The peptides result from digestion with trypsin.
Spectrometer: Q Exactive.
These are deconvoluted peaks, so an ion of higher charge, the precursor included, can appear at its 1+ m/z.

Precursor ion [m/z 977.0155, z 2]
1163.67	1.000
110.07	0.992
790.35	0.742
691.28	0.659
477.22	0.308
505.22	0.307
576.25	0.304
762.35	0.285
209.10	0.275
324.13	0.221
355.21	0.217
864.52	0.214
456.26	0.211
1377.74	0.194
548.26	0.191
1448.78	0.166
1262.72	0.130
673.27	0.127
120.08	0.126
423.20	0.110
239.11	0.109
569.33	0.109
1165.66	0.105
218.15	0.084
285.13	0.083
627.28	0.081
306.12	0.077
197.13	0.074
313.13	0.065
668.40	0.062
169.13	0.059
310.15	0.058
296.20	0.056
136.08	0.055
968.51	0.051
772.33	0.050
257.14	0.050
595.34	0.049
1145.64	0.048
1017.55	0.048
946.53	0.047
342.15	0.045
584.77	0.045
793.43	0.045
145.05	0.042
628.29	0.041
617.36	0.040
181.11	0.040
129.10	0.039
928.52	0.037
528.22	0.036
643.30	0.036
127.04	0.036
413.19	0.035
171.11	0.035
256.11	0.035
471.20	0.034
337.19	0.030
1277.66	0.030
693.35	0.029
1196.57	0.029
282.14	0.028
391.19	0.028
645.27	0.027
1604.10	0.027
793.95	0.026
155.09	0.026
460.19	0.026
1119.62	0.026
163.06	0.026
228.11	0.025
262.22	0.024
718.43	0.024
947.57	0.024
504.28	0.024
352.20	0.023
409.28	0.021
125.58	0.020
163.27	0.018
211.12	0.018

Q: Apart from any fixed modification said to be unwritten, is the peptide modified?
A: No, there is none to report.

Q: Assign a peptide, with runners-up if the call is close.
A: YGFHADVPTTPVVITHAK
ID confidence: 99%

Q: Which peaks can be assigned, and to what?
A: [(218.15, "y(2)"), (355.21, "y(3)"), (456.26, "y(4)"), (569.33, "y(5)"), (668.40, "y(6)"), (864.52, "y(8)"), (1163.67, "y(11)"), (793.43, "y(15)++"), (505.22, "b(4)"), (576.25, "b(5)"), (691.28, "b(6)"), (790.35, "b(7)"), (129.10, "y(1)-H2O"), (337.19, "y(3)-H2O"), (947.57, "y(9)-H2O"), (673.27, "b(6)-H2O"), (772.33, "b(7)-H2O"), (584.77, "b(11)-H2O++"), (477.22, "a(4)"), (548.26, "a(5)"), (762.35, "a(7)"), (169.13, "int VP-CO"), (181.11, "int HA-CO"), (197.13, "int VP"), (209.10, "int HA"), (211.12, "int TH-CO"), (239.11, "int TH"), (257.14, "int FH-CO"), (285.13, "int FH"), (296.20, "int PVV"), (310.15, "int THA"), (324.13, "int HAD"), (342.15, "int GFH"), (409.28, "int PVVI"), (413.19, "int GFHA"), (423.20, "int HADV"), (471.20, "int FHAD"), (595.34, "int PTTPVV"), (110.07, "immonium H"), (120.08, "immonium F"), (136.08, "immonium Y")]

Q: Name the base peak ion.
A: mz=1163.67; ion=y(11); description=the last 11 residues (PTTPVVITHAK), charge 1+

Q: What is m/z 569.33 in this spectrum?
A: Assignment for m/z 569.33: y(5), i.e. the last 5 residues (ITHAK), charge 1+.